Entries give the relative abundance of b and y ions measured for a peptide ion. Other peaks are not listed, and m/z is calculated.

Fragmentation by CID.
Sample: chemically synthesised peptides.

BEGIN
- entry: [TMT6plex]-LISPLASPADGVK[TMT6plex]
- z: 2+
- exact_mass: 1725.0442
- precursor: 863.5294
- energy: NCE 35
343.25 25 "b1"
376.28 20 "y1"
456.34 31 "b2"
475.34 2 "y2"
532.37 100 "y3"
543.37 41 "b3"
592.35 2 "y10++"
647.39 6 "y4"
718.43 2 "y5"
753.51 16 "b5"
815.48 41 "y6"
824.54 29 "b6"
902.51 25 "y7"
911.58 30 "b7"
973.55 13 "y8"
1079.67 4 "b9"
1086.64 4 "y9"
1183.69 53 "y10"
1194.69 71 "b10"
1251.71 2 "b11"
1270.72 36 "y11"
1350.78 10 "b12"
1383.80 18 "y12"
END

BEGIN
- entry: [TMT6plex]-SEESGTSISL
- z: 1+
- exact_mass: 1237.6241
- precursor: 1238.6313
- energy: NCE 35
446.24 11 "b2"
575.29 27 "b3"
662.32 17 "b4"
719.34 17 "b5"
820.39 41 "b6"
907.42 81 "b7"
1020.50 100 "b8"
1107.54 69 "b9"
END

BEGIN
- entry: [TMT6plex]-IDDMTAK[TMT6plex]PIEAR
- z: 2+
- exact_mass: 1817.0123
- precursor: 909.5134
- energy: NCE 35
343.25 11 "b1"
375.20 2 "y3"
458.28 47 "b2"
507.32 2 "y7++"
557.84 3 "y8++"
573.31 100 "b3"
585.34 37 "y5"
617.35 13 "b7++"
623.36 66 "y9++"
665.88 1 "b8++"
680.88 59 "y10++"
704.35 11 "b4"
722.42 9 "b9++"
738.39 10 "y11++"
786.94 23 "b10++"
805.40 11 "b5"
822.46 22 "b11++"
876.43 13 "b6"
942.59 17 "y6"
1013.63 16 "y7"
1114.68 15 "y8"
1233.69 36 "b7"
1245.72 94 "y9"
1360.75 41 "y10"
1443.83 4 "b9"
1475.77 20 "y11"
1572.87 32 "b10"
1643.91 11 "b11"
END